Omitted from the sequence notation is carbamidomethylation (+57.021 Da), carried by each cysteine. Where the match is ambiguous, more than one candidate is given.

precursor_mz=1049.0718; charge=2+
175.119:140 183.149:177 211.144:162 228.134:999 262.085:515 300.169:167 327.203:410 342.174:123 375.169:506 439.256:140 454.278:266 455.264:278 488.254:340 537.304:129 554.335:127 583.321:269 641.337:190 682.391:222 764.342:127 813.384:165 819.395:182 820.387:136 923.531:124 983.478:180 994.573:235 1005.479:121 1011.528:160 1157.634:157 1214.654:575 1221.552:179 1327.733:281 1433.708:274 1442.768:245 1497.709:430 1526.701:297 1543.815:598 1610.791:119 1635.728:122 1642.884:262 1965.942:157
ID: LNVQVTDLGYAQIVEHLGK, very high, 99%
Elemental formula: C94H153N25O29 | Precursor error: +1.2 ppm | Matched intensity: 50% | Bonds covered: 13 of 18 | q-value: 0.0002 | Precursor neutral mass: 2096.129 Da
Explained peaks:
175.119 140 unassigned
183.149 177 unassigned
211.144 162 unassigned
228.134 999 b2
262.085 515 unassigned
300.169 167 unassigned
327.203 410 b3
342.174 123 unassigned
375.169 506 unassigned
439.256 140 unassigned
454.278 266 y4
455.264 278 b4
488.254 340 unassigned
537.304 129 b5-NH3
554.335 127 b5
583.321 269 y5
641.337 190 unassigned
682.391 222 y6
764.342 127 unassigned
813.384 165 unassigned
819.395 182 unassigned
820.387 136 unassigned
923.531 124 y8
983.478 180 unassigned
994.573 235 y9
1005.479 121 unassigned
1011.528 160 unassigned
1157.634 157 y10
1214.654 575 y11
1221.552 179 unassigned
1327.733 281 y12
1433.708 274 unassigned
1442.768 245 y13
1497.709 430 unassigned
1526.701 297 unassigned
1543.815 598 y14
1610.791 119 unassigned
1635.728 122 unassigned
1642.884 262 y15
1965.942 157 unassigned

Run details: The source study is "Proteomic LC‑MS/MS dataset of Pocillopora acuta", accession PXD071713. Sample source (organism): Pocillopora acuta. Sample details: material: whole larvae (pool of 10); time: stage 4 settler. Proteins were digested with trypsin. Peptides were fragmented with HCD and the spectra were recorded on Q Exactive HF.